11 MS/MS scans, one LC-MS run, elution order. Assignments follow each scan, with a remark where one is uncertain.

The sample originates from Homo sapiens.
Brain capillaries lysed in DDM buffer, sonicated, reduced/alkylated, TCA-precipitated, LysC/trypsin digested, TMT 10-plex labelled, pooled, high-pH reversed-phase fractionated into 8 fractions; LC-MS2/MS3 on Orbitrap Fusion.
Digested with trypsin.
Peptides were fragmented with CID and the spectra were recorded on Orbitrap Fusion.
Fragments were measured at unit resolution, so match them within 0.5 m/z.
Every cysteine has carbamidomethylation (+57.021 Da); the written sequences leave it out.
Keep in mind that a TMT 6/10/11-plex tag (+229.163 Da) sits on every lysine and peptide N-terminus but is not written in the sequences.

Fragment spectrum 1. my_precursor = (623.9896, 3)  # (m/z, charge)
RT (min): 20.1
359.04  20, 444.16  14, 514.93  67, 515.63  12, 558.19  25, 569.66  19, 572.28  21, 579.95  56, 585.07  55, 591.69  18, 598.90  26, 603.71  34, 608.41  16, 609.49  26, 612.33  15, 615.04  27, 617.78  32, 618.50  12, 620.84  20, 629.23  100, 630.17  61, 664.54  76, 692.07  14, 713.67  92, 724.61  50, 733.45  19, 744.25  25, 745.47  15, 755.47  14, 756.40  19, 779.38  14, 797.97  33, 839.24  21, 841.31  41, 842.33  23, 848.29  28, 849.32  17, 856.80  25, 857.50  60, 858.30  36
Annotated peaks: 444.16 = y4, 572.28 = y5, 629.23 = y6, 841.31 = y8, 692.07 = y12^2, 359.04 = b1, 558.19 = b3, 514.93 = b6^2, 620.84 = b8^2, 713.67 = b10^2, 848.29 = b13^2, 744.25 = y7 or b4, 617.78 = parent-H2O^3, 842.33 = y8 iso1
Top hit: EQAWQRPDGQPATR isolated at M+1 (80%)

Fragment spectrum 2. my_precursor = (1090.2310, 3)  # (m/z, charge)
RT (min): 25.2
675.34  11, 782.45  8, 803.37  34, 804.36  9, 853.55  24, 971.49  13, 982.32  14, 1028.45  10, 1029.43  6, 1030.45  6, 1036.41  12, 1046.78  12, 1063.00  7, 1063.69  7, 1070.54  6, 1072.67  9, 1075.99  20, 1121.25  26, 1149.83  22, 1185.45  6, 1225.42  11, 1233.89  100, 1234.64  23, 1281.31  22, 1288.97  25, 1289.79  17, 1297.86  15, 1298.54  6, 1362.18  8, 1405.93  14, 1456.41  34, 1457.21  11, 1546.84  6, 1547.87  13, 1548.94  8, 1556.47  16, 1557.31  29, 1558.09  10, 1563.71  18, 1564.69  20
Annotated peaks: 1030.45 = y10, 1563.71 = y16, 782.45 = y16^2, 1072.67 = y21^2, 1121.25 = y22^2, 1149.83 = y23^2, 1185.45 = y24^2, 1233.89 = y25^2, 1297.86 = y26^2, 1362.18 = y27^2, 675.34 = b4, 803.37 = b5, 971.49 = b7, 1028.45 = b8, 853.55 = b14^2, 1063.00 = b18^2, 1281.31 = b23^2, 1547.87 = b29^2, 1070.54 = y11-NH3, 1546.84 = y16-NH3, 804.36 = b5 iso1, 1029.43 = b8 iso1, 1564.69 = y16 iso1
Top hit: Q(deam)TSQQPAGPPAQQRPPPQGGPPQPGPGPQR (55%); alternatively QTSQ(deam)QPAGPPAQQRPPPQGGPPQPGPGPQR (25%); alternatively QTSQQ(deam)PAGPPAQQRPPPQGGPPQPGPGPQR (5%)
The doubt is over which residue is modified.

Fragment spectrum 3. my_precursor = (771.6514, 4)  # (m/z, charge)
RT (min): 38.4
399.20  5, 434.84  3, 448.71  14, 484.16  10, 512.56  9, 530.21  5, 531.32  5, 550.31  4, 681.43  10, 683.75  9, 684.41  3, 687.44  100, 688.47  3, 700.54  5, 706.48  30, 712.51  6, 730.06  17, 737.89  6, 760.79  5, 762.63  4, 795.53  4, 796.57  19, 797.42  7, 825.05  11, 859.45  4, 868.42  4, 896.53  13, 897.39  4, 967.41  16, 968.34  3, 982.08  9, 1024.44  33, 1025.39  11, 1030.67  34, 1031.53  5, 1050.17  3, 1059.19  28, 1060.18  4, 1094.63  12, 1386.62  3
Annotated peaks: 683.75 = y11^2, 712.51 = y12^2, 796.57 = y14^2, 825.05 = y15^2, 982.08 = y19^2, 1030.67 = y20^2, 687.44 = y20^3, 1059.19 = y21^2, 706.48 = y21^3, 1094.63 = y22^2, 730.06 = y22^3, 530.21 = b4, 896.53 = b8, 448.71 = b8^2, 967.41 = b9, 484.16 = b9^2, 1024.44 = b10, 795.53 = b17^2, 681.43 = y20-H2O^3, 1050.17 = y21-H2O^2, 737.89 = b16-H2O^2, 897.39 = b8 iso1, 968.34 = b9 iso1, 1025.39 = b10 iso1
Top hit: GEGGPP(ox)GVAGPP(ox)GGSGPAGPP(ox)GPQGVKGER (35%)

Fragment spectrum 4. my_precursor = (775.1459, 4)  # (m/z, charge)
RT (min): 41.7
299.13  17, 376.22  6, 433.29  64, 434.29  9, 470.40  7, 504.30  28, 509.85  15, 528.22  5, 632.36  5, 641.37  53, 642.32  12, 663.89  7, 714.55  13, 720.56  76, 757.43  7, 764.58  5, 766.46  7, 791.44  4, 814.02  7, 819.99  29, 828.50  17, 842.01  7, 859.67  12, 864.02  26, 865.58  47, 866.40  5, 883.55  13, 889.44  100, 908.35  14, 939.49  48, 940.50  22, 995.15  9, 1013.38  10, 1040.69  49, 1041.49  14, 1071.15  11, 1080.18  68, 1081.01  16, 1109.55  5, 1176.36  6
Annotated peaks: 376.22 = y1, 433.29 = y2, 504.30 = y3, 632.36 = y5, 509.85 = y9^2, 995.15 = y19^2, 663.89 = y19^3, 1080.18 = y21^2, 720.56 = y21^3, 819.99 = y24^3, 528.22 = b4, 641.37 = b5, 939.49 = b8, 470.40 = b8^2, 1109.55 = b10, 1040.69 = b20^2, 1176.36 = b23^2, 1071.15 = y21-H2O^2, 434.29 = y2 iso1, 642.32 = b5 iso1, 940.50 = b8 iso1
Top hit: GLAGLP(ox)GQP(ox)GPP(ox)GHP(ox)GPP(ox)GEP(ox)GTDGAAGK (60%)

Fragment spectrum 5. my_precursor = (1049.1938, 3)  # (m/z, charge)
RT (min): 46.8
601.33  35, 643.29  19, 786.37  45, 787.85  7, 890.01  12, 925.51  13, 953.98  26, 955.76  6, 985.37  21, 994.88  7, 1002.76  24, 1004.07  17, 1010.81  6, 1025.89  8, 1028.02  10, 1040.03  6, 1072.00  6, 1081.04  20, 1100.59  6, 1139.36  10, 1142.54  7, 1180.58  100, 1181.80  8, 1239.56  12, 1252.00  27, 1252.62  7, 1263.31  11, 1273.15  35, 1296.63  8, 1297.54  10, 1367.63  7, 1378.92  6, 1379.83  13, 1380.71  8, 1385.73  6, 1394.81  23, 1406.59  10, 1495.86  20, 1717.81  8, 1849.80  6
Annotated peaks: 601.33 = y4, 786.37 = y6, 1142.54 = y10, 1239.56 = y11, 1296.63 = y12, 1367.63 = y13, 955.76 = y19^2, 1004.07 = y20^2, 1081.04 = y22^2, 1252.00 = y25^2, 1394.81 = y28^2, 643.29 = b5, 985.37 = b8, 1139.36 = b10, 1406.59 = b13, 787.85 = b15^2, 1849.80 = b18, 925.51 = b18^2, 1002.76 = b20^2, 1180.58 = b24^2, 1273.15 = b26^2, 994.88 = y20-H2O^2, 1072.00 = y22-H2O^2, 890.01 = b17^2 or y18-H2O^2, 953.98 = b19^2 or y29^3
Top hit: GAP(ox)GDRGEPGPP(ox)GPAGFAGPP(ox)GADGQPGAK (30%); alternatively GAP(ox)GDRGEP(ox)GPPGPAGFAGPP(ox)GADGQPGAK (5%)
The doubt is over which residue is modified.

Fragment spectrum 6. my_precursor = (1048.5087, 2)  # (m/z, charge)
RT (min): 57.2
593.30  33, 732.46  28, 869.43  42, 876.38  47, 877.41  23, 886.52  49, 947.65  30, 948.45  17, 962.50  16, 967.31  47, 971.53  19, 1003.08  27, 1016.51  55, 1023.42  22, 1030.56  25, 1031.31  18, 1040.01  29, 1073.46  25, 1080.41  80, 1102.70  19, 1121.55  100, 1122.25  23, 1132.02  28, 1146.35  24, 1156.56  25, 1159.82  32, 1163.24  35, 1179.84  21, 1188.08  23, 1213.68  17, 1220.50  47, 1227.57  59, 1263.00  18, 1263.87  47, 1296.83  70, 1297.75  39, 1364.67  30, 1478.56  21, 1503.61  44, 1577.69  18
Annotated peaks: 593.30 = y3, 876.38 = y6, 1023.42 = y7, 1080.41 = y8, 1227.57 = y9, 1364.67 = y10, 1478.56 = y11, 1577.69 = y12, 732.46 = b4, 869.43 = b5, 1016.51 = b6, 1073.46 = b7, 1220.50 = b8, 1503.61 = b11, 877.41 = y6 iso1
Top hit: CEVNHFGFGPEGCK (99%)

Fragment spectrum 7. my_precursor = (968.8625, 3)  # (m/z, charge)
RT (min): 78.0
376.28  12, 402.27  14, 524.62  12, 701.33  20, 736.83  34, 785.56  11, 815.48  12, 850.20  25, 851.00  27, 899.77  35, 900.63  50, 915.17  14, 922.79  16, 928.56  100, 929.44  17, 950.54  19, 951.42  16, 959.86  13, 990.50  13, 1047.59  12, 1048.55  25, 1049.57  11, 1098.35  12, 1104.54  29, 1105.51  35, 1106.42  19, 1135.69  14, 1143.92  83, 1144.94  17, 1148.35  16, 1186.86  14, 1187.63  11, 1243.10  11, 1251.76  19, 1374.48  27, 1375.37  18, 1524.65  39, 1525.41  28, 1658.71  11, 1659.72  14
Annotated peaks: 899.77 = y16^2, 950.54 = b8, 1104.54 = b10, 701.33 = b13^2, 736.83 = b14^2, 1186.86 = b21^2, 815.48 = b22^3, 524.62 = y9^2 or b9^2, 928.56 = y17^2 or b17^2, 1047.59 = b9 or y9
Top hit: GQPAAAPQPGLALAARRHYSEAVADR isolated at M+2 (60%)

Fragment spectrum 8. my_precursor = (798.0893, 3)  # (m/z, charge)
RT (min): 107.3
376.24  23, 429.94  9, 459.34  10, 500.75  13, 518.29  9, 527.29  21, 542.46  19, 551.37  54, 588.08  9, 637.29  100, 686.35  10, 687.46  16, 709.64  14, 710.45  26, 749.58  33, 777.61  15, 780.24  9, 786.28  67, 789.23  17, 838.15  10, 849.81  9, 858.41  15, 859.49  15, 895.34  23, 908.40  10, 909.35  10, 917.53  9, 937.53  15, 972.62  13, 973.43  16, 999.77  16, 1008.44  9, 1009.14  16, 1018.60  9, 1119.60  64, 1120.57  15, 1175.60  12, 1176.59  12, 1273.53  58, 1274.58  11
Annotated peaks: 895.34 = y9, 1176.59 = y12, 1273.53 = y13, 637.29 = y13^2, 527.29 = b3, 917.53 = b7, 1018.60 = b8, 1119.60 = b9, 749.58 = b13^2, 849.81 = b16^2, 1008.44 = b19^2, 1120.57 = b9 iso1, 1274.58 = y13 iso1
Top hit: LP(ox)APPPVTTPPLAGGSSTEDSR (30%)

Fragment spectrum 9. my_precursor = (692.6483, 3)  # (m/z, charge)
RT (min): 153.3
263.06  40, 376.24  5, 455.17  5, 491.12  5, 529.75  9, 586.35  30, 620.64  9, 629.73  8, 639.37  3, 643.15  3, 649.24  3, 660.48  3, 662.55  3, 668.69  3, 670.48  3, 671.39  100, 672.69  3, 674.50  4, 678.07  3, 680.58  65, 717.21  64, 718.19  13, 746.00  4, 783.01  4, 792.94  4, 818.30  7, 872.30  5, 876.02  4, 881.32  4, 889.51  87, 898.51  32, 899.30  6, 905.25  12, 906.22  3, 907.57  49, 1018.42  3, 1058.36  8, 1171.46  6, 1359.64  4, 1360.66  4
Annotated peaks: 263.06 = y2, 491.12 = y4, 717.21 = y6, 818.30 = y7, 905.25 = y8, 1018.42 = y9, 872.30 = b5, 1058.36 = b6, 529.75 = b6^2, 1171.46 = b7, 586.35 = b7^2, 629.73 = b8^2, 1359.64 = b9, 680.58 = b9^2, 907.57 = b13^2, 620.64 = b8-H2O^2, 671.39 = b9-H2O^2, 898.51 = b13-H2O^2, 718.19 = y6 iso1, 906.22 = y8 iso1, 1360.66 = b9 iso1
Top hit: NDYSYWLSTPEPMPM(ox) (85%); alternatively NDYSYWLSTPEPMP(ox)M (15%)
The doubt is over which residue is modified.

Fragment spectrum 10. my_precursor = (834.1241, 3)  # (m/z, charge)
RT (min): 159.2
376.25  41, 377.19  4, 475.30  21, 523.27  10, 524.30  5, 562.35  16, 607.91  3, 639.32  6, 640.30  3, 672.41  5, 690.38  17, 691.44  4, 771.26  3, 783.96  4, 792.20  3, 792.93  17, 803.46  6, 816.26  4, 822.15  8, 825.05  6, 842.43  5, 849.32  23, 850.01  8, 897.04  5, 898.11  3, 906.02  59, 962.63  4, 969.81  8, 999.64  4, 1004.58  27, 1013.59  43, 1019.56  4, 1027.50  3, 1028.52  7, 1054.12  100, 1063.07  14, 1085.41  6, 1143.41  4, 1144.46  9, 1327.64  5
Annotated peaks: 376.25 = y1, 475.30 = y2, 562.35 = y3, 690.38 = y4, 803.46 = y5, 523.27 = y7^2, 771.26 = b5, 842.43 = b6, 1085.41 = b8, 607.91 = b9^2, 1327.64 = b10, 792.93 = b12^2, 849.32 = b13^2, 906.02 = b14^2, 969.81 = b15^2, 1013.59 = b16^2, 1063.07 = b17^2, 672.41 = y4-H2O, 1027.50 = y7-H2O, 1028.52 = y7-NH3, 783.96 = b12-H2O^2, 897.04 = b14-H2O^2, 1004.58 = b16-H2O^2, 1054.12 = b17-H2O^2, 377.19 = y1 iso1, 691.44 = y4 iso1
Top hit: GQVEQAN(deam)QELQELIQSVK (55%); alternatively GQVEQANQ(deam)ELQELIQSVK (40%)
The doubt is over which residue is modified.

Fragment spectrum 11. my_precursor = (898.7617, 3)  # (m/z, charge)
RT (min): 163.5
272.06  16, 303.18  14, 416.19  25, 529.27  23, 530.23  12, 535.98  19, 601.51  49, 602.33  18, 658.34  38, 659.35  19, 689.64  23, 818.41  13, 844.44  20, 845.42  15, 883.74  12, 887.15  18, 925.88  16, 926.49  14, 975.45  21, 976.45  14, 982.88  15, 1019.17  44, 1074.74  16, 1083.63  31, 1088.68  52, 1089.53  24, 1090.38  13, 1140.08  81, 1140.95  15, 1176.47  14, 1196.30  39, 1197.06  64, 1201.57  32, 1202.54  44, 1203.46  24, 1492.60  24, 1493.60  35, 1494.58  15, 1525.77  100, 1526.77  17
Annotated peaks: 303.18 = y2, 416.19 = y3, 529.27 = y4, 658.34 = y5, 844.44 = y6, 975.45 = y7, 1201.57 = y9, 601.51 = y9^2, 1176.47 = b9, 689.64 = b11^2, 1493.60 = b12, 925.88 = b15^2, 1019.17 = b16^2, 1083.63 = b17^2, 1140.08 = b18^2, 1196.30 = b19^2, 659.35 = y5 iso1, 1494.58 = b12 iso1
Top hit: GWTGQ(deam)ESLSDSDPEMWELLQR (80%)